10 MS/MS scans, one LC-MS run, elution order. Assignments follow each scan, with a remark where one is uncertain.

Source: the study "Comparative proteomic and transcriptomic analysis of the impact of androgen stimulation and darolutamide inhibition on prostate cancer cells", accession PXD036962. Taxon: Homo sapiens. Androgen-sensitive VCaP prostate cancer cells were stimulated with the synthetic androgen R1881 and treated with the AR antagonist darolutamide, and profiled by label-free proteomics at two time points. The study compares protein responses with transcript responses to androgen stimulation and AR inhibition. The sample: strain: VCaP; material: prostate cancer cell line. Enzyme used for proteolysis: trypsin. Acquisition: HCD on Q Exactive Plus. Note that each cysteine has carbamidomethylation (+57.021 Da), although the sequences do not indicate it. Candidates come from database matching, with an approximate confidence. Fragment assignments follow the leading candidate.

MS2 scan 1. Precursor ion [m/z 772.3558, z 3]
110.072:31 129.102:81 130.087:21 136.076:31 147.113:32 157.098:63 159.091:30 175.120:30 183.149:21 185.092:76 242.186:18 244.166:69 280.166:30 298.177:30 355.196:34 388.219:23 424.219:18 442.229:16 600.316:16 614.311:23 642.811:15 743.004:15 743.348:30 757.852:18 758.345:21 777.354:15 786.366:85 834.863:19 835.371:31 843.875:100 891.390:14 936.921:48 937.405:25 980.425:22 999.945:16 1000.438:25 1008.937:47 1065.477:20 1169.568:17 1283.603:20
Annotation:
| m/z | ion |
|---|---|
| 129.10 | y1-H2O |
| 130.09 | y1-NH3 |
| 147.11 | y1 |
| 157.10 | a2 |
| 159.09 | imm W |
| 185.09 | b2 |
| 244.17 | y2 |
| 280.17 | b3-H2O |
| 298.18 | b3 |
| 355.20 | b4 |
| 388.22 | y4 |
| 424.22 | b5-H2O |
| 442.23 | b5 |
| 614.31 | y6 |
| 743.35 | b7 |
| 757.85 | y19^2 |
| 777.35 | y20-H2O^2 |
| 786.37 | y20^2 |
| 834.86 | y21-H2O^2 |
| 835.37 | y21-NH3^2 |
| 843.88 | y21^2 |
| 936.92 | y22^2 |
| 980.43 | y23^2 |
| 999.95 | y24-H2O^2 |
| 1000.44 | y24-NH3^2 |
| 1008.94 | y24^2 |
| 1065.48 | y25^2 |
| 1169.57 | y14 |
| 1283.60 | y16 |
Rank 1: SPLGSWN[Deamidated]GSGSGGGGGGGGGRPEGSPK selected as M+1 - 0.90
Modifications: deamidation on N7 | Protein match: Mitogen-activated protein kinase kinase kinase 11 (MAP3K11, Q16584)

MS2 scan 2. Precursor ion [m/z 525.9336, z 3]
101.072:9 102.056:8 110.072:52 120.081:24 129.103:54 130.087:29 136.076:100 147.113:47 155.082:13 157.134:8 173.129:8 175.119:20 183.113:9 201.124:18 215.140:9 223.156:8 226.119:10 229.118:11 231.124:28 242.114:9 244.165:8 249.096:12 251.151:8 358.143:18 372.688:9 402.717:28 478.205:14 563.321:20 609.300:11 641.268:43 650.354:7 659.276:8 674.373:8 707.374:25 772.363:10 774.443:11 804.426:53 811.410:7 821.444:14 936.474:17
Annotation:
| m/z | ion |
|---|---|
| 110.07 | imm H |
| 120.08 | imm F |
| 129.10 | y1-H2O |
| 130.09 | y1-NH3 |
| 136.08 | imm Y |
| 147.11 | y1 |
| 155.08 | internal PG |
| 201.12 | y2-NH3 |
| 223.16 | internal HI-CO |
| 242.11 | internal PGS |
| 251.15 | internal HI |
| 402.72 | y8^2 |
| 563.32 | y5 |
| 641.27 | b5-H2O |
| 650.35 | y6 |
| 659.28 | b5 |
| 707.37 | y7 |
| 772.36 | b6 |
| 804.43 | y8 |
Rank 1: YN[Deamidated]DKHIPGSPFTAK - 0.85
Modifications: deamidation on N2 | Protein match: Filamin-B (FLNB, O75369)

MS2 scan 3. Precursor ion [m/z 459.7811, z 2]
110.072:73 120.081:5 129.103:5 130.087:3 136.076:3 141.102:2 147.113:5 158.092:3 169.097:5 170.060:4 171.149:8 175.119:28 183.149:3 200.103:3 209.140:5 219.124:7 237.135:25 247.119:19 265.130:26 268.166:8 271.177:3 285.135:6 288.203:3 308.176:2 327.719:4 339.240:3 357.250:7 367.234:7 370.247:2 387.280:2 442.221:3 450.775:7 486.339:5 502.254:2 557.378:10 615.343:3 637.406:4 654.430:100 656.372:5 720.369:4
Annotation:
| m/z | ion |
|---|---|
| 110.07 | imm H |
| 141.10 | internal PA-CO |
| 158.09 | y1-NH3 |
| 169.10 | internal PA |
| 175.12 | y1 |
| 237.14 | a2 |
| 247.12 | b2-H2O |
| 265.13 | b2 |
| 268.17 | internal PAV |
| 271.18 | y2-NH3 |
| 288.20 | y2 |
| 327.72 | y6^2 |
| 367.23 | internal PAVV |
| 370.25 | y3-NH3 |
| 450.78 | p-H2O^2 |
| 486.34 | y4 |
| 557.38 | y5 |
| 637.41 | y6-NH3 |
| 654.43 | y6 |
Rank 1: [Formyl]-VHPAVVIR - 0.85
Modifications: formylation on the N-terminus | Protein match: Large ribosomal subunit protein uL14 (RPL23, P62829)

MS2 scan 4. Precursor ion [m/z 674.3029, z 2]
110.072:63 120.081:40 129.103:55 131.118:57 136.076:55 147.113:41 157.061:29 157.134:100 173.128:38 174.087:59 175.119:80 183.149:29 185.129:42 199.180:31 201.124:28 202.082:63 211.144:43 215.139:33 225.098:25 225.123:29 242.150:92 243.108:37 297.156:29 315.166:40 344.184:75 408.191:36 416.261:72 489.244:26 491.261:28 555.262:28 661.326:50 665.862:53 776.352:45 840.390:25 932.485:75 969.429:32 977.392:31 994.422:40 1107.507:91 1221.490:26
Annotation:
| m/z | ion |
|---|---|
| 120.08 | imm F |
| 129.10 | y1-H2O |
| 136.08 | imm Y |
| 147.11 | y1 |
| 174.09 | a2 |
| 202.08 | b2 |
| 297.16 | b3-H2O |
| 315.17 | b3 |
| 408.19 | y3 |
| 491.26 | y4-CH4SO |
| 555.26 | y4 |
| 840.39 | y7-CH4SO |
| 969.43 | y8-CH4SO |
Rank 1: NSLES[Formyl]YAFNM[Oxidation]K - 0.85
Modifications: formylation on S5 and oxidation on M10 | Protein match: Heat shock cognate 71 kDa protein (HSPA8, P11142)

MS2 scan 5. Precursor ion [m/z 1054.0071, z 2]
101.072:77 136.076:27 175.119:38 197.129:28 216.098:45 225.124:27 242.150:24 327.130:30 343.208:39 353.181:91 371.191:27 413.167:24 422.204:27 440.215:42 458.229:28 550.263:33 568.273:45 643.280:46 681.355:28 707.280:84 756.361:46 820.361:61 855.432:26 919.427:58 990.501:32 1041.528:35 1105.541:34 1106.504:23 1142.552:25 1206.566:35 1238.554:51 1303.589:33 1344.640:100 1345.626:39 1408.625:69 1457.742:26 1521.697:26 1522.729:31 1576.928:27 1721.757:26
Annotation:
| m/z | ion |
|---|---|
| 101.07 | imm Q |
| 175.12 | y1 |
| 216.10 | internal QS |
| 225.12 | b2-H2O |
| 242.15 | internal LQ |
| 353.18 | b3-H2O |
| 371.19 | b3 |
| 440.22 | b4-H2O |
| 458.23 | b4 |
| 568.27 | b5-H2O |
| 643.28 | y6-CH4SO |
| 681.36 | b6-H2O |
| 707.28 | y6 |
| 756.36 | y7-CH4SO |
| 820.36 | y7 |
| 855.43 | y8-CH4SO |
| 919.43 | y8 |
| 1041.53 | y10-CH4SO |
| 1105.54 | y10 |
| 1206.57 | y11 |
| 1303.59 | y12-H2O |
| 1344.64 | y13-CH4SO |
| 1408.63 | y13 |
| 1521.70 | y14 |
Rank 1: ELQSQISDTSVVLSM[Oxidation]D[Dehydrated]NSR - 0.65 / ELQSQISDTSVVLS[Dehydrated]M[Oxidation]DNSR - 0.10 / ELQSQISDTSVVLSM[Oxidation]DNS[Dehydrated]R - 0.10
The fragments leave the site open.

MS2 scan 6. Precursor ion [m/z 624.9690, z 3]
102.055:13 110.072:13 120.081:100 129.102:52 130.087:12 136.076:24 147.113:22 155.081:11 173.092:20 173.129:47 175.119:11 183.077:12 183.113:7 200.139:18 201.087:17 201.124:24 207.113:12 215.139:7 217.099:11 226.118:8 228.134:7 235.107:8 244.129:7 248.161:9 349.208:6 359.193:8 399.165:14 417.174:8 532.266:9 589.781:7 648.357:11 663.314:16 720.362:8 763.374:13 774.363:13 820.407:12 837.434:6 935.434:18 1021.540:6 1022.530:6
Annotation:
| m/z | ion |
|---|---|
| 102.06 | a1 |
| 120.08 | imm F |
| 129.10 | y1-H2O |
| 130.09 | y1-NH3 |
| 147.11 | y1 |
| 173.09 | a2 |
| 173.13 | internal SL-CO |
| 183.08 | b2-H2O |
| 183.11 | internal SL-H2O |
| 201.09 | b2 |
| 201.12 | internal SL |
| 207.11 | internal FS-CO |
| 215.14 | internal IT |
| 217.10 | internal FS-H2O |
| 235.11 | internal FS |
| 244.13 | internal DK |
| 248.16 | y2 |
| 349.21 | y3 |
| 417.17 | b4-H2O |
| 532.27 | y10^2 |
| 589.78 | y11^2 |
| 648.36 | y6 |
| 663.31 | y12^2 |
| 820.41 | y8 |
| 935.43 | y9 |
Rank 1: EAFSLFDKDGDGT[Formyl]ITTK - 0.70 / EAFSLFDKDGDGTIT[Formyl]TK - 0.15
The fragments leave the site open.
Protein match: Calmodulin-1 (CALM1, P0DP23)

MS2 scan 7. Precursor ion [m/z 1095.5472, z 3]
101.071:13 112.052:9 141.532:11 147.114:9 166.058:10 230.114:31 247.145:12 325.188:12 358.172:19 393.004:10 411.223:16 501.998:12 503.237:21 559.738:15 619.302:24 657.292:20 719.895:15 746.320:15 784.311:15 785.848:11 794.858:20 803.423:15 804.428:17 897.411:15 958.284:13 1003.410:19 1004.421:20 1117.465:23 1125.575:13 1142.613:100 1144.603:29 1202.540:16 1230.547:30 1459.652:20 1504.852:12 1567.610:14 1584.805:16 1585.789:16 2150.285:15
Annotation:
| m/z | ion |
|---|---|
| 101.07 | imm Q |
| 147.11 | y1 |
| 230.11 | internal TQ |
| 358.17 | internal TQQ |
| 411.22 | internal PLEA |
| 503.24 | b4 |
| 619.30 | y5 |
| 657.29 | b13-H2O^2 |
| 746.32 | b6 |
| 785.85 | b15-NH3^2 |
| 803.42 | y7 |
| 1003.41 | b9 |
| 1004.42 | b9 M+1 |
| 1117.47 | b11 |
| 1125.58 | y10-NH3 |
| 1142.61 | y10 |
| 1230.55 | b12 |
| 1459.65 | b14 |
| 1584.81 | y15 |
Rank 1: [Formyl]-HTHVQDGEAGGITQQIGATNVPLEAINEQTK - 0.40

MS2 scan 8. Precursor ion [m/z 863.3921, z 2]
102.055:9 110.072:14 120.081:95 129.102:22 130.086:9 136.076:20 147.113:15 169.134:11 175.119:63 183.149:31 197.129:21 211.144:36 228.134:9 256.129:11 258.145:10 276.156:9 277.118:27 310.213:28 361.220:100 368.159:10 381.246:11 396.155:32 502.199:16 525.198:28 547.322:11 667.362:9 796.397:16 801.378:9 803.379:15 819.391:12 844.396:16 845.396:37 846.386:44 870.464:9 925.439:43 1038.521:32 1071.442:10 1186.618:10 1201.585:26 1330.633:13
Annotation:
| m/z | ion |
|---|---|
| 102.06 | imm E |
| 120.08 | imm F |
| 136.08 | imm Y |
| 175.12 | y1 |
| 277.12 | internal FE |
| 368.16 | a3 |
| 396.16 | b3 |
| 525.20 | b4 |
| 796.40 | y6 |
| 925.44 | y7 |
| 1038.52 | y8 |
| 1201.59 | y9 |
| 1330.63 | y10 |
Rank 1: [Formyl]-GYFEYIEENKYSR - 0.75

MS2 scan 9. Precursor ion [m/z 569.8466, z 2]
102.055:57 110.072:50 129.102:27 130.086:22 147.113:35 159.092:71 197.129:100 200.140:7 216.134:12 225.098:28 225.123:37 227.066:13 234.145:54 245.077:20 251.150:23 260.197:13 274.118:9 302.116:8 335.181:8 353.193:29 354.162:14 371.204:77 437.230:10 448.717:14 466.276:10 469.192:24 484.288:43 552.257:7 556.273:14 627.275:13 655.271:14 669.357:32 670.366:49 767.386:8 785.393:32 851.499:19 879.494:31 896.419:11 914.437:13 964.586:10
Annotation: none
Rank 1: no reliable match

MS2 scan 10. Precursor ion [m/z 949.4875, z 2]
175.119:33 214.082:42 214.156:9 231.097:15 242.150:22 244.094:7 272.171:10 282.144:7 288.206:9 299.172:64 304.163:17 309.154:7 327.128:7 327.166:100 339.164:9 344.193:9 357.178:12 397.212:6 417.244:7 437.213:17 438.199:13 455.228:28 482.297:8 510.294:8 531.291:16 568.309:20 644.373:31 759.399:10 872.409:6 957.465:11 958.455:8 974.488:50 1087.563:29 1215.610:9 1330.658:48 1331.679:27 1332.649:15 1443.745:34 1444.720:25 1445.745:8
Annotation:
| m/z | ion |
|---|---|
| 175.12 | y1 |
| 214.08 | b2 |
| 214.16 | internal LQ-CO |
| 242.15 | internal LQ |
| 244.09 | internal DQ |
| 299.17 | a3 |
| 304.16 | y2 |
| 309.15 | b3-H2O |
| 327.17 | b3 |
| 357.18 | internal QID |
| 417.24 | y3 |
| 437.21 | b4-H2O |
| 438.20 | b4-NH3 |
| 455.23 | b4 |
| 531.29 | y4 |
| 568.31 | b5 |
| 644.37 | y5 |
| 759.40 | y6 |
| 957.47 | y8-NH3 |
| 974.49 | y8 |
| 1087.56 | y9 |
| 1330.66 | y11 |
| 1443.75 | y12 |
Rank 1: [Formyl]-ANLQIDQINTDLNLER - 0.80